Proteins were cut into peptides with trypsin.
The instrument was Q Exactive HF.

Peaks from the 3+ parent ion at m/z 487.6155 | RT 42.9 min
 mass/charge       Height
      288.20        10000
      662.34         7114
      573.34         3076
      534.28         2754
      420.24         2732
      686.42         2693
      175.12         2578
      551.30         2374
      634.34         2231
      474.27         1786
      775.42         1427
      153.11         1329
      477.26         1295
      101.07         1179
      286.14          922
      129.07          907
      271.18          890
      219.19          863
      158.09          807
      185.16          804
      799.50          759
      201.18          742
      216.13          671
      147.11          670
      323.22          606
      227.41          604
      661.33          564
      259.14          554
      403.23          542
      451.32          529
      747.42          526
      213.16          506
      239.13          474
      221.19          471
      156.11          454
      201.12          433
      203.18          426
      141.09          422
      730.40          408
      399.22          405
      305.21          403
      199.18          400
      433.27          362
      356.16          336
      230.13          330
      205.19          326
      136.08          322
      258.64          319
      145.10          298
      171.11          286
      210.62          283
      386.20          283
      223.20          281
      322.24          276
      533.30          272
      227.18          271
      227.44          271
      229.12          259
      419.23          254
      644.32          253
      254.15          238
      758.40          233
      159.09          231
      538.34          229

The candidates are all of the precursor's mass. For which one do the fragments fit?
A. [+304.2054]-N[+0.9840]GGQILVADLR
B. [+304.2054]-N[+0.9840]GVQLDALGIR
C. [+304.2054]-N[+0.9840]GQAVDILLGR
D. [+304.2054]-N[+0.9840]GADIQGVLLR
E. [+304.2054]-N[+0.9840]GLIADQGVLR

Chosen: A ([+304.2054]-N[+0.9840]GGQILVADLR). Matches (b and y ions) = 12 for A, 4 for B, 5 for C, 4 for D and 4 for E.

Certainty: 99%
Fragment annotation:
y1: 175.12
y2: 288.20
y3: 403.23
y4: 474.27
y5: 573.34
y6: 686.42
y7: 799.50
b1: 420.24
b2: 477.26
b3: 534.28
b4: 662.34
b5: 775.42
y1-NH3: 158.09
y2-NH3: 271.18
y3-NH3: 386.20
y4-NH3++: 229.12
b4-H2O: 644.32
b5-NH3: 758.40
a4: 634.34
a5: 747.42
internal VA: 171.11
internal LV-CO: 185.16
internal IL-CO: 199.18
internal LV: 213.16
internal IL: 227.18
internal VAD: 286.14
internal LVAD: 399.22
Q immonium: 101.07
tag ion: 305.21